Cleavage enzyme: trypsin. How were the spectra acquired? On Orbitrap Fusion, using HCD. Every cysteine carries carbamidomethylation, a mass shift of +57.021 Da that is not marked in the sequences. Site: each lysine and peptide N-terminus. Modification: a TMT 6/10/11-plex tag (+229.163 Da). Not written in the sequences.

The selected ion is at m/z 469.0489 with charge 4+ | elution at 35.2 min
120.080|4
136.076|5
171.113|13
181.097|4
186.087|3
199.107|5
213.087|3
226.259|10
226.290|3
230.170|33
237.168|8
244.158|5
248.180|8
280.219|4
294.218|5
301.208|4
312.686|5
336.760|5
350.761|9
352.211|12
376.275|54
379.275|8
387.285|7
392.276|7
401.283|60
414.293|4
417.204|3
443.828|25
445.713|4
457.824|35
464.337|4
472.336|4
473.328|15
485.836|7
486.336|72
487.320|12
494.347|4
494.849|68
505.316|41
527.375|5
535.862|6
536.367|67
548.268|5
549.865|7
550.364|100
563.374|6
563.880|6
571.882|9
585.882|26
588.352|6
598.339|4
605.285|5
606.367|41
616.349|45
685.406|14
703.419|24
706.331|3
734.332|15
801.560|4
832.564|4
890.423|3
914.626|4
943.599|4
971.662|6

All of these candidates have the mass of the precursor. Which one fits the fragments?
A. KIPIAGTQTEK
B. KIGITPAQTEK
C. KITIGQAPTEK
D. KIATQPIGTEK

C = KITIGQAPTEK. The number of matched b and y ions is 5 for A, 8 for B, 14 for C and 5 for D.

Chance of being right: 99%
Identified fragments:
b6 2+: 550.36
b5 2+: 486.34
b3 2+: 401.28
y1: 376.28
y2: 505.32
y3: 606.37
b4 2+: 457.82
whole tag: 230.17
b7 2+: 585.88
y4: 703.42
y4-H2O: 685.41
int. IG: 171.11
y4 2+: 352.21
b2 2+: 350.76
b3-H2O 2+: 392.28
y3-H2O: 588.35
b5: 971.66
y2-H2O 2+: 244.16
b1 2+: 294.22
int. PT: 199.11
int. PT-H2O: 181.10
b3: 801.56
int. GQ: 186.09